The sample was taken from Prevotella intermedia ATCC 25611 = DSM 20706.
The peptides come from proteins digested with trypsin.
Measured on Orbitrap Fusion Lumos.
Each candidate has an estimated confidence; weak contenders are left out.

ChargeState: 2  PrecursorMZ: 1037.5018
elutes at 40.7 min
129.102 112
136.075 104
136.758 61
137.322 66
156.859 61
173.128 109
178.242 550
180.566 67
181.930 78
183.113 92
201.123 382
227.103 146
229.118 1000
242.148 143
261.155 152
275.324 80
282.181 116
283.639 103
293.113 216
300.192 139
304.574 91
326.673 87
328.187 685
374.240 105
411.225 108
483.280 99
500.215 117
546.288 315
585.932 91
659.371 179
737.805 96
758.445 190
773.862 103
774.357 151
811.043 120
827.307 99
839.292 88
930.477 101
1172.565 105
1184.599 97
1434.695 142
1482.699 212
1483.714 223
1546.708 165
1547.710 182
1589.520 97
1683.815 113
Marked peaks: y2 +NK (261.155) | y3 +L (374.240) | y5 +GD (546.288) | y6 +I (659.371) | y7 +V (758.445) | y14 (1546.708) | y14^2 (773.862) | b2 +VE (229.118) | b3 +V (328.187) | y1-H2O (129.102) | y14-CH4SO (1482.699) | a2 (201.123) | a3 (300.192) | int(PE) (227.103) | y14^2 isotope (774.357) | y14-CH4SO isotope (1483.714) | y14 isotope (1547.710)
First choice: VEVVTPEENM(+15.99)GDVIGDLNK
P(correct): 99%
Formula: C87H144N22O34S
Explained intensity: 56%
Backbone bonds with an ion: 8 of 18
Observed mass: 2072.989 Da